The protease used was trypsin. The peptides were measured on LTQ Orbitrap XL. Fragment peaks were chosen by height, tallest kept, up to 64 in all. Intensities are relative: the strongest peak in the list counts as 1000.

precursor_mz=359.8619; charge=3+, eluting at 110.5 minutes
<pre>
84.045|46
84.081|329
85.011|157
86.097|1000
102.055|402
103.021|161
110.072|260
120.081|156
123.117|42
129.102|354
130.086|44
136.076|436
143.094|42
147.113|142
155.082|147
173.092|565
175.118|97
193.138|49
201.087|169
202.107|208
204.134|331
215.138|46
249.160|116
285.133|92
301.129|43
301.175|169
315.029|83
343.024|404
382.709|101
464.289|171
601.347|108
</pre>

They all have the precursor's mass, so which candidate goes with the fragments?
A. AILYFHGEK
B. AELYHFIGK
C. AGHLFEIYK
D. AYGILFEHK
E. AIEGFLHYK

Choose B, AELYHFIGK.

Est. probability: 0.99
Fragment ions:
86.097,L/I immonium
173.092,a(2)
136.076,Y immonium
102.055,E immonium
129.102,y(1)-H2O
204.134,y(2)
84.081,K-NH3 immonium
110.072,H immonium
464.289,y(4)
301.175,y(5)(2+)
201.087,b(2)
120.081,F immonium
147.113,y(1)
601.347,y(5)
382.709,y(6)(2+)
285.133,int(HF)
84.045,E-H2O immonium
130.086,y(1)-NH3
301.129,int(YH)